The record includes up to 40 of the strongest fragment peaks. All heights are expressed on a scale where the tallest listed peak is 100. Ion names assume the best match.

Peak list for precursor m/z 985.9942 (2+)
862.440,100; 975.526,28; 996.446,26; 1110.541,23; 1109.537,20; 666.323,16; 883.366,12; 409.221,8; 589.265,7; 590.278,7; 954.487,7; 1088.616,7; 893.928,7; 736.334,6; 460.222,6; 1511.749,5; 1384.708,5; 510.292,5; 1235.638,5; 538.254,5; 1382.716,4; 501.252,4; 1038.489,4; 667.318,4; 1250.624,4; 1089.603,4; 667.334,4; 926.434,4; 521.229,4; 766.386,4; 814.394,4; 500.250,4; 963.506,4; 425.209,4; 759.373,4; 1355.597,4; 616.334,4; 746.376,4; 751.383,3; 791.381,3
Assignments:
* 409.22 = y3
* 538.25 = y4
* 666.32 = y6
* 862.44 = y8
* 975.53 = y9
* 1088.62 = y10
* 1235.64 = y11
* 1382.72 = y12
* 1511.75 = y13
* 893.93 = y15^2+
* 460.22 = b4
* 589.27 = b5
* 736.33 = b6
* 883.37 = b7
* 996.45 = b8
* 1109.54 = b9
* 521.23 = y4-NH3
* 1110.54 = b9 iso1
Candidates: {"LAM[Oxidation]QEFM[Oxidation]ILPVGAESFR": 0.99}
Modified residues: oxidation on M3 and oxidation on M7 | Molecular formula: C88H139N21O26S2 | Theoretical neutral mass: 1969.9642 Da | Bond coverage: 10 of 16 | From protein: Gamma-enolase (ENO2, P09104) | Protein positions: 163-179 | Species: Homo sapiens | Measured neutral mass: 1969.974 Da | Residues whose order the peaks leave open: L1-A2, M3-Q4, P10-V11, G12-A13, S15-R17

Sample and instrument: Sample: Homo sapiens. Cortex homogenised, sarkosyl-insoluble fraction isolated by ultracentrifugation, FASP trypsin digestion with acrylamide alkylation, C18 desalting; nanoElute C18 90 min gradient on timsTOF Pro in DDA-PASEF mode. Experimental condition: material: cerebral cortex; clinical group: Alzheimer disease; extract: sarkosyl-insoluble fraction. The proteins underwent trypsin digestion. Data acquired on timsTOF Pro.